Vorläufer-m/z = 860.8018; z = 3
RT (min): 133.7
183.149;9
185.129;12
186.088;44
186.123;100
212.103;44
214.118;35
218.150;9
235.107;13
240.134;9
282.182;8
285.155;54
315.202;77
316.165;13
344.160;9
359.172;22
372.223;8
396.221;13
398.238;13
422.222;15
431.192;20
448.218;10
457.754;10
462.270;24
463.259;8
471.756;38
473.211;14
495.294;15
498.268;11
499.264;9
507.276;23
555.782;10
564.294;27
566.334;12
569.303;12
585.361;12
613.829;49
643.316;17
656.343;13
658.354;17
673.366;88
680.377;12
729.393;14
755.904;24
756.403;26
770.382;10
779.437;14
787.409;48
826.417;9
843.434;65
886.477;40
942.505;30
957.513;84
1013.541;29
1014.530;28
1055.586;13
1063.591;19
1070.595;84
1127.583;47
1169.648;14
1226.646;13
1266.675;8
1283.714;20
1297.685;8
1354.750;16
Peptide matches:
1. DFK(+57.02)PIANVANVANVIAVNPNFPAK: medium, 70%
Neutral mass: 2579.384 Da
Annotation: int IA 185.129, int AN 186.088, int NV-CO 186.123, int NP 212.103, int NV 214.118, y2 218.150, a2 235.107, int PIA 282.182, int ANV 285.155, y3 315.202, int FPA 316.165, int PNF 359.172, int PIAN 396.221, int IANV 398.238, b7^2 422.222, b3-NH3 431.192, b3 448.218, y4 462.270, b8^2 471.756, int NPNF 473.211, int PIANV 495.294, b9-H2O^2 498.268, b9^2 507.276, b10-NH3^2 555.782, b10^2 564.294, b11^2 613.829, y6-NH3 656.343, b5 658.354, y6 673.366, b6 729.393, b14^2 755.904, b14^2+i 756.403, y7-NH3 770.382, y7 787.409, b7-NH3 826.417, b7 843.434, y8 886.477, b8 942.505, y9 957.513, b9 1013.541, y10 1070.595, b10 1127.583, b11 1226.646, y12-NH3 1266.675, y12 1283.714, b12 1297.685, y13 1354.750

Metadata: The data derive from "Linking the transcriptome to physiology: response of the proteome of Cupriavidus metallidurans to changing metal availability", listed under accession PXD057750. Sample: Cupriavidus metallidurans CH34. Sample details: medium: Tris-buffered mineral salt medium with sodium gluconate. The proteins had been digested by trypsin. Acquired on Orbitrap Exploris 480 with HCD.